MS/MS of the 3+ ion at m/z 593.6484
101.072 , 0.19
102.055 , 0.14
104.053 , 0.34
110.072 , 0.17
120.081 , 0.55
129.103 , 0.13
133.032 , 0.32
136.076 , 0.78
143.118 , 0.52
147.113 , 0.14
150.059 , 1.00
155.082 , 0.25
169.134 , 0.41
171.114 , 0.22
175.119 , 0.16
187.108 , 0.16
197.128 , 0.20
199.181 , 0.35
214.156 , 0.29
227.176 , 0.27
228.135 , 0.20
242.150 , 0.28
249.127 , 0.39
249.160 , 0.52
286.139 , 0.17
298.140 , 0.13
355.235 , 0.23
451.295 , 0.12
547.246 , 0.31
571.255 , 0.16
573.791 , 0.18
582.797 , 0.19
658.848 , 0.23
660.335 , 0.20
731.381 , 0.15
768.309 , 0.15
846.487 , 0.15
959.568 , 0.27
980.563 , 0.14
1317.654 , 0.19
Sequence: QLILVGDHC(cam)QLGPVVM, 0.90
PTMs: carbamidomethylation on C9 | Molecular formula: C78H131N21O22S2 | Monoisotopic mass: 1777.9219 Da | Error: +0.8 ppm | Matched intensity: 35% | Measured neutral mass: 1777.923 Da
Peak annotations:
  150.059 y1 +M
  249.127 y2 +V
  242.150 b2 +QL
  355.235 b3 +I
  582.797 b10++
  451.295 b4-NH3
  573.791 b10-H2O++
  1317.654 b12-NH3
  658.848 b12-H2O++
  101.072 a1
  214.156 a2
  104.053 imm(M)
  110.072 imm(H)

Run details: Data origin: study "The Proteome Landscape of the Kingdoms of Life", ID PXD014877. Sample details: organism: Gallus gallus; fraction: high-pH fraction 7. Proteins were subjected to digestion with trypsin. The spectra come from Q Exactive, and fragmentation was by HCD.